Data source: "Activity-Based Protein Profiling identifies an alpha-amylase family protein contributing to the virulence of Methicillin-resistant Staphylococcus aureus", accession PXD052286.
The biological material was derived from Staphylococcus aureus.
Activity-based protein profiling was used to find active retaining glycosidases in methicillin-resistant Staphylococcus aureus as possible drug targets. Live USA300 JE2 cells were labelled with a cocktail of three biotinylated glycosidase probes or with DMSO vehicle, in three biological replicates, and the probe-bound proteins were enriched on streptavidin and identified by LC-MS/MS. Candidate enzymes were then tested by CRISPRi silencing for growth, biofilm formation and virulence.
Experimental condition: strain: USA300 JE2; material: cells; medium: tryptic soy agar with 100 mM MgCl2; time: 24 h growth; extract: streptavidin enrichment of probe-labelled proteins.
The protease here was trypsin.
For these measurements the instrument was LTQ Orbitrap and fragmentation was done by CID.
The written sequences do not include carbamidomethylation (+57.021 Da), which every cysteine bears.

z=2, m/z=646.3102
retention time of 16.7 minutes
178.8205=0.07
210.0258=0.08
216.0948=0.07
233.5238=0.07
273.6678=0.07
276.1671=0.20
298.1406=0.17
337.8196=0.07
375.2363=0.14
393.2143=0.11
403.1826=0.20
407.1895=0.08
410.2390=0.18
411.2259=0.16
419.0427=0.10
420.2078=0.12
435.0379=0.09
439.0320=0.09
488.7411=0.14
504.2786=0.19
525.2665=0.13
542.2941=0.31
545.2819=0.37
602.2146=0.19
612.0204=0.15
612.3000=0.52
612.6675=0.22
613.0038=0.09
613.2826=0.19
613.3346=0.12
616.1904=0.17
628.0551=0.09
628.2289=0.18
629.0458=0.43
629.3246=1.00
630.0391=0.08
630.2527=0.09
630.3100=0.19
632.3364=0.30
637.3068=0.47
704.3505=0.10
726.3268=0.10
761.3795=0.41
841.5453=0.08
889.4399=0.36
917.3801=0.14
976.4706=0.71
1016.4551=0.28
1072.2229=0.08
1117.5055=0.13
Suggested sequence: DSLSQEQEVTR, 99%
Modified residues: none; Elemental formula: C51H86N16O23; Calculated monoisotopic mass: 1290.6052 Da; Intensity explained: 42%; Bond coverage: 9 of 10; Protein: Bacterial non-heme ferritin (ftnA, Q99SZ3); Taxon: Staphylococcus aureus; Precursor neutral mass: 1290.606 Da
Peak annotations:
178.8205=0.07 "none"
210.0258=0.08 "none"
216.0948=0.07 "none"
233.5238=0.07 "none"
273.6678=0.07 "none"
276.1671=0.20 "y2+"
298.1406=0.17 "b3-H2O+"
337.8196=0.07 "none"
375.2363=0.14 "y3+"
393.2143=0.11 "none"
403.1826=0.20 "b4+"
407.1895=0.08 "none"
410.2390=0.18 "none"
411.2259=0.16 "none"
419.0427=0.10 "none"
420.2078=0.12 "none"
435.0379=0.09 "none"
439.0320=0.09 "none"
488.7411=0.14 "y8++"
504.2786=0.19 "y4+"
525.2665=0.13 "none"
542.2941=0.31 "none"
545.2819=0.37 "y9++"
602.2146=0.19 "none"
612.0204=0.15 "none"
612.3000=0.52 "none"
612.6675=0.22 "none"
613.0038=0.09 "none"
613.2826=0.19 "none"
613.3346=0.12 "none"
616.1904=0.17 "none"
628.0551=0.09 "none"
628.2289=0.18 "none"
629.0458=0.43 "none"
629.3246=1.00 "none"
630.0391=0.08 "none"
630.2527=0.09 "none"
630.3100=0.19 "none"
632.3364=0.30 "y5+"
637.3068=0.47 "p-H2O++"
704.3505=0.10 "none"
726.3268=0.10 "none"
761.3795=0.41 "y6+"
841.5453=0.08 "none"
889.4399=0.36 "y7+"
917.3801=0.14 "b8+"
976.4706=0.71 "y8+"
1016.4551=0.28 "b9+"
1072.2229=0.08 "none"
1117.5055=0.13 "b10+"